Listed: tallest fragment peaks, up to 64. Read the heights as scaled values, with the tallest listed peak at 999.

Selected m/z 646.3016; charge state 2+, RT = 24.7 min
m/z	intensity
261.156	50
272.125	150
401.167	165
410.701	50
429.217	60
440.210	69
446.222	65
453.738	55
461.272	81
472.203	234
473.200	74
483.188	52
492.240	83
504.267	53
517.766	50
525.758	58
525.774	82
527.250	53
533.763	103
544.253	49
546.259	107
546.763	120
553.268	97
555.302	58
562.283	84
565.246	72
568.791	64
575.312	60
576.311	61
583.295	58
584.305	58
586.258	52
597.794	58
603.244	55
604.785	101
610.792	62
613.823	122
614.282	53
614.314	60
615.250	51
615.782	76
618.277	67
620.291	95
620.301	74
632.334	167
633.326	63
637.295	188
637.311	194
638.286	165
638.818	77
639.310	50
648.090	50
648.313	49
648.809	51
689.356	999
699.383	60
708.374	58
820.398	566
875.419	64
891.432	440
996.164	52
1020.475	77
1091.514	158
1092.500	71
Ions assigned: 261.156 y_3+ +GGK; 461.272 y_5+ +LS; 575.312 y_6+ +N; 632.334 y_7+ +G; 689.356 y_8+ +G; 820.398 y_9+ +M; 410.701 y_9++; 891.432 y_10+ +A; 446.222 y_10++; 1020.475 y_11+ +E; 1091.514 y_12+ +A; 546.259 y_12++; 272.125 b_3+ +AEA; 401.167 b_4+ +E; 472.203 b_5+ +A; 603.244 b_6+ +M; 637.295 parent-H2O++; 546.763 y_12++ iso1
Match: AEAEAMGGNLSGGK
ID confidence: near certain
PTMs: none | Share of listed intensity explained: 53% | Backbone bonds with an ion: 9 of 13 | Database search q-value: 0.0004 | Precursor neutral mass: 1290.589 Da

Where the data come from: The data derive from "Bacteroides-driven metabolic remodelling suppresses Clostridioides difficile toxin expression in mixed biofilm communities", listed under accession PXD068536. The sample comes from Phocaeicola dorei CL02T00C15. Conditions of this sample: strain: CL02T00C15; medium: SAB+ broth. The digestion used trypsin. Instrument for these spectra: timsTOF Pro.